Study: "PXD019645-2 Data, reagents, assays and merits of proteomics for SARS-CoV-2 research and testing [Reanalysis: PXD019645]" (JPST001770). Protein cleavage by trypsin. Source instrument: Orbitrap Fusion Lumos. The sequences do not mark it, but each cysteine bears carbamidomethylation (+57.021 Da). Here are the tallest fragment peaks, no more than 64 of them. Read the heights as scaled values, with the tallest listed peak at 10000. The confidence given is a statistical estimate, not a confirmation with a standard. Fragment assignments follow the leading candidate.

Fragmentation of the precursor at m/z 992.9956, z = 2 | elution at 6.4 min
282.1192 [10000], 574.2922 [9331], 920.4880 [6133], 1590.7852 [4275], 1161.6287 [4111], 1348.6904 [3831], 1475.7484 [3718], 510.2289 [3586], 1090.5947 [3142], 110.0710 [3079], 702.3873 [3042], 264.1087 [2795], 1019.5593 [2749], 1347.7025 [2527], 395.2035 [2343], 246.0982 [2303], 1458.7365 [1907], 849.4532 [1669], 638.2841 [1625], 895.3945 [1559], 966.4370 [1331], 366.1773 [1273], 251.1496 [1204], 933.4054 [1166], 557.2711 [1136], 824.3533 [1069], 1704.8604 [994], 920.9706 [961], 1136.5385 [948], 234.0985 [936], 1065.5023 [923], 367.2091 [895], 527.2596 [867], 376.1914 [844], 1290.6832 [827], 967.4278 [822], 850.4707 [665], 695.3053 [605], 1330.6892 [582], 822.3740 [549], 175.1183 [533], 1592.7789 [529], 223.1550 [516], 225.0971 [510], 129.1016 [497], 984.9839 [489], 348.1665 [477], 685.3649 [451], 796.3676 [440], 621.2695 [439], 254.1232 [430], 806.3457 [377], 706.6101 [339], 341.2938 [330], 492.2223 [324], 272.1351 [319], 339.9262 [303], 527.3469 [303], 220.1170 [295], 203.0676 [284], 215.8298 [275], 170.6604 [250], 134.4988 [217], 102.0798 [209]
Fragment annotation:
| m/z | ion |
|---|---|
| 175.1183 | y1 |
| 376.1914 | y3 |
| 574.2922 | y5 |
| 702.3873 | y6 |
| 849.4532 | y7 |
| 920.4880 | y8 |
| 1019.5593 | y9 |
| 1090.5947 | y10 |
| 1161.6287 | y11 |
| 1290.6832 | y12 |
| 1347.7025 | y13 |
| 1475.7484 | y14 |
| 1590.7852 | y15 |
| 920.9706 | y17^2 |
| 282.1192 | b3 |
| 395.2035 | b4 |
| 510.2289 | b5 |
| 638.2841 | b6 |
| 695.3053 | b7 |
| 824.3533 | b8 |
| 895.3945 | b9 |
| 966.4370 | b10 |
| 1065.5023 | b11 |
| 1136.5385 | b12 |
| 272.1351 | y2-NH3 |
| 557.2711 | y5-NH3 |
| 685.3649 | y6-NH3 |
| 1330.6892 | y13-NH3 |
| 1458.7365 | y14-NH3 |
| 264.1087 | b3-H2O |
| 492.2223 | b5-H2O |
| 621.2695 | b6-NH3 |
| 806.3457 | b8-H2O |
| 1592.7789 | b16-NH3 |
| 254.1232 | a3 |
| 367.2091 | a4 |
| 223.1550 | int(HL-CO) |
| 225.0971 | int(SH) |
| 251.1496 | int(HL) |
| 366.1773 | int(HLD) |
| 110.0710 | immonium H |
Ranking: {"GSHLDQGEAAVAFKPTSNR": 0.99}
PTMs: none | Calculated monoisotopic mass: 1983.9763 Da | Precursor mass error: +0.2 ppm | Share of listed intensity explained: 83% | Bonds covered: 15 of 18